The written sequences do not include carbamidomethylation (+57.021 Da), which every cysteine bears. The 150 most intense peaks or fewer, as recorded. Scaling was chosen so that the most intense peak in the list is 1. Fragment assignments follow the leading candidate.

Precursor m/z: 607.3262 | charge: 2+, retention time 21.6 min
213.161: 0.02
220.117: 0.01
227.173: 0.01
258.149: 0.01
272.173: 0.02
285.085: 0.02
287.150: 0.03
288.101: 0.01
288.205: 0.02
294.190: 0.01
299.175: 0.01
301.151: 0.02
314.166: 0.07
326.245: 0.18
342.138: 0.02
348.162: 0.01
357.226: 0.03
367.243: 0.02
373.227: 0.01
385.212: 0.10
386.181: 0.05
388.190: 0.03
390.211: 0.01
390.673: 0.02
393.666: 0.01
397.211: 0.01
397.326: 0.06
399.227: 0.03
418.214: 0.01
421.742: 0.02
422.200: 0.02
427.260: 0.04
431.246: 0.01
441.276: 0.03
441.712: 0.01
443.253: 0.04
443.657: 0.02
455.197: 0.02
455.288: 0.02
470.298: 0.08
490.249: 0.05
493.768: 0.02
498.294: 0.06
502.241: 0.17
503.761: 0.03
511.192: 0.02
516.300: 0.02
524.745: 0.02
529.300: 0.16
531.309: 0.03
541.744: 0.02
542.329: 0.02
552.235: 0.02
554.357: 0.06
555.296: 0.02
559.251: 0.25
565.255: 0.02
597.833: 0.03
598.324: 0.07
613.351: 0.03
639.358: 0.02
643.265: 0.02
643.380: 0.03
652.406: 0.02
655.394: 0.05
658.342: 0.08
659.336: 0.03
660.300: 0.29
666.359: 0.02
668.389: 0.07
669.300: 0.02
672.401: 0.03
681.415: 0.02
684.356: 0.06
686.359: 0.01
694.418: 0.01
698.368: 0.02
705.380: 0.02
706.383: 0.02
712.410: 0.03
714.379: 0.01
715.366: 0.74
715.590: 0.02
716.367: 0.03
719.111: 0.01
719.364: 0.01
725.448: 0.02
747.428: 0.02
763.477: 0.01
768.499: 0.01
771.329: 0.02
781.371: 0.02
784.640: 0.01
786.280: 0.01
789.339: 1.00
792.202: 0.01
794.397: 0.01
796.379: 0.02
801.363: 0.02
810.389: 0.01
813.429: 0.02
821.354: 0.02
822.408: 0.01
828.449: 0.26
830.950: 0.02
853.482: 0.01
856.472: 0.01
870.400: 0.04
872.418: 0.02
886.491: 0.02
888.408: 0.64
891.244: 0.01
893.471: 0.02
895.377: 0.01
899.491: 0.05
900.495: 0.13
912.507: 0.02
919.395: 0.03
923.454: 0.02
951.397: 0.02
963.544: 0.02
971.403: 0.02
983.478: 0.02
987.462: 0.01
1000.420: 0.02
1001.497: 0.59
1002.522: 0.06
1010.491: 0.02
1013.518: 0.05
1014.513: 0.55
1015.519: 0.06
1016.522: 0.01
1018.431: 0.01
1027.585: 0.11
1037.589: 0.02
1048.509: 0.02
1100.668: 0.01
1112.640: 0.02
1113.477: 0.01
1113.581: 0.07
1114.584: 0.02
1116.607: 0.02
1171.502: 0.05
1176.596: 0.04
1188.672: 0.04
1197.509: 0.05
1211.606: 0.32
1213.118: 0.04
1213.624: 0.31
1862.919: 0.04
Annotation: y5 at 559.251, y6 +T at 660.300, y7 +E at 789.339, y8 +V at 888.408, y9 +L at 1001.497, b2 +VL at 213.161, b3 +L at 326.245, b5 +VE at 554.357, b6 +T at 655.394, y6-NH3 at 643.265, y7-H2O at 771.329, y8-H2O at 870.400, y9-H2O at 983.478, b7-H2O at 694.418, prec-H2O++ at 598.324, LVET internal at 443.253, LLVE internal at 455.288
Sequence: VLLVETGPDDR - secure
PTMs: none | Monoisotopic mass: 1212.6350 Da | Error: +2.3 ppm | Matched intensity: 36% | Cleavages seen: 5 of 10 | Observed mass: 1212.638 Da
Probable co-eluting peptide: VVDALGQPIDGK [z=2] - b4 at 385.212, b5 at 498.294, y5 at 529.300, y7 at 714.379

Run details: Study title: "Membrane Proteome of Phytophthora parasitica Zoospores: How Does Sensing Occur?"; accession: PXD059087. The sample is from Phytophthora nicotianae. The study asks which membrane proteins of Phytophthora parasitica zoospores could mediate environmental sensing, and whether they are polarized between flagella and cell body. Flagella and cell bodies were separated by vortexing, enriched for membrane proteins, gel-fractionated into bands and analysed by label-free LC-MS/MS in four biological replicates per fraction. Recorded for this sample: material: zoospore flagella membrane fraction; time: zoospore stage; medium: V8 liquid medium, then 2% water agar for 7 days, zoospores released in water; extract: membrane-enriched (Mem-PER), SDS-PAGE gel band in-gel tryptic digest. The peptides come from proteins digested with trypsin. The instrument in this experiment was timsTOF Pro.